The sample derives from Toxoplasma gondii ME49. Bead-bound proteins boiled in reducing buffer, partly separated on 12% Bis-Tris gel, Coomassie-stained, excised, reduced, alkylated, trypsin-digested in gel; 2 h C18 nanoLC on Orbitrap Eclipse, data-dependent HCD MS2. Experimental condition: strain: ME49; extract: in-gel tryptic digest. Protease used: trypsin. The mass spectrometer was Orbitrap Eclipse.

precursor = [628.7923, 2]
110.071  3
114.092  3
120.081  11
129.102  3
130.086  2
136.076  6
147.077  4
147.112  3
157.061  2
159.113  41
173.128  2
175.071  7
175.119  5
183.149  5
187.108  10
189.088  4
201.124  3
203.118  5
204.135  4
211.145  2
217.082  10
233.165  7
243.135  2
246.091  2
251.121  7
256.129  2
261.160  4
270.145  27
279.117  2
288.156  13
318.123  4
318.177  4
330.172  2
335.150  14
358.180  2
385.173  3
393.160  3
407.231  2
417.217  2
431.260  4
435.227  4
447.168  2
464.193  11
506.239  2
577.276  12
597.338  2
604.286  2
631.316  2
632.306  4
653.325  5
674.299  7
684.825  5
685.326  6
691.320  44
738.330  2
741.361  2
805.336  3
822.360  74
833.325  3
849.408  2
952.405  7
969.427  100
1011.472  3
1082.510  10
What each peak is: y1 +R (175.119), y2 +C(+57.02) (335.150), y3 +E (464.193), y4 +L (577.276), y5 +N (691.320), y6 +M (822.360), y7 +F (969.427), y8 +I (1082.510), b2 +SS (175.071), b3 +I (288.156), b4 +F (435.227), y2-NH3 (318.123), y3-NH3 (447.168), y5-NH3 (674.299), y6-NH3 (805.336), y7-NH3 (952.405), b2-H2O (157.061), b3-H2O (270.145), b4-H2O (417.217), a2 (147.077), a4 (407.231), SI-CO internal (173.128), SI internal (201.124), IF-CO internal (233.165), LE internal (243.135), MN internal (246.091), FM-CO internal (251.121), IF internal (261.160), FM internal (279.117), FMN internal (393.160), immonium F (120.081)
Proposed peptide: SSIFMNLEC(+57.02)R (firm)
Mods: carbamidomethylation on C9
Monoisotopic mass: 1255.5689 Da
Error: +0.9 ppm
Intensity explained: 72%
Bonds covered: 8 of 9
Species: Toxoplasma gondii
Neutral mass: 1255.570 Da